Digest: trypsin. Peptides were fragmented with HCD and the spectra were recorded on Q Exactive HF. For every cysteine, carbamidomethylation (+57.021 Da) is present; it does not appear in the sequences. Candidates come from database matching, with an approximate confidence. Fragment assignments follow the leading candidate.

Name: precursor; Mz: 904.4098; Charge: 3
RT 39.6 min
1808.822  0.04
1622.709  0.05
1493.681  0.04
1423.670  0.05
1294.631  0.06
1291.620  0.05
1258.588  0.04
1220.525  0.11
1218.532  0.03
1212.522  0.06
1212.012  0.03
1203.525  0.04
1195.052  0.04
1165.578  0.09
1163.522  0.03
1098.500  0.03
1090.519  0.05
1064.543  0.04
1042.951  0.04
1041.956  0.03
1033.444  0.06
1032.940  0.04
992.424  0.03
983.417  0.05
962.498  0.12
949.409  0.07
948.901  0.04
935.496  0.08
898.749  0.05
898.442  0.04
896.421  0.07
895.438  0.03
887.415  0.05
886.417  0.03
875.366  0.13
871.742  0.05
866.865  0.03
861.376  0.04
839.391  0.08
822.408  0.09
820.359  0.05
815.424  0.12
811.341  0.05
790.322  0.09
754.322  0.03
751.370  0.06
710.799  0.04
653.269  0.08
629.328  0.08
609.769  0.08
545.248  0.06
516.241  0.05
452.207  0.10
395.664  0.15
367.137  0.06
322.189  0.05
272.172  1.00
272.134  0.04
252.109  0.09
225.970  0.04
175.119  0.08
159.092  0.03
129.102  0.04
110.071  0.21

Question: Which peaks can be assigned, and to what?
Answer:
| m/z | ion |
|---|---|
| 175.119 | y1 +R |
| 272.172 | y2 +P |
| 516.241 | y4 +ED |
| 629.328 | y5 +I |
| 815.424 | y7 +SV |
| 962.498 | y8 +F |
| 1291.620 | y11 +SNQ |
| 1493.681 | y13 +SD |
| 1622.709 | y14 +E |
| 1808.822 | y15 +W |
| 252.109 | b2 +HN |
| 367.137 | b3 +N[Deamidated] |
| 653.269 | b6 +GTQ |
| 790.322 | b7 +H |
| 395.664 | b7^2 |
| 452.207 | b8^2 +I |
| 545.248 | b9^2 +W |
| 1218.532 | b10 +E |
| 609.769 | b10^2 |
| 710.799 | b12^2 +SD |
| 754.322 | b13^2 +S |
| 811.341 | b14^2 +N |
| 875.366 | b15^2 +Q |
| 948.901 | b16^2 +F |
| 992.424 | b17^2 +S |
| 1041.956 | b18^2 +V |
| 1098.500 | b19^2 +I |
| 1220.525 | b21^2 +ED |
| 866.865 | b15-NH3^2 |
| 983.417 | b17-H2O^2 |
| 1032.940 | b18-H2O^2 |
| 1033.444 | b18-NH3^2 |
| 1212.012 | b21-NH3^2 |
| 110.071 | imm(H) |
| 159.092 | imm(W) |
| 949.409 | b16^2 isotope |
| 1212.522 | b21-NH3^2 isotope |

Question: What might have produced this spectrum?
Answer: HNN[Deamidated]GTQHIWESDSNQFSVIEDPR (98%)

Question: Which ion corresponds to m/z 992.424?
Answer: m/z 992.424 = b17^2; the first 17 residues (HNNGTQHIWESDSNQFS), charge 2+.

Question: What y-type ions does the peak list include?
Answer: y1, y2, y4, y5, y7, y8, y11, y13, y14 and y15.

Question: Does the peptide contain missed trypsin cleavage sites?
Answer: No.

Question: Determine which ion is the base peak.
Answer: The ion y2 gives the peak at m/z 272.172; it corresponds to the last 2 residues (PR), charge 1+.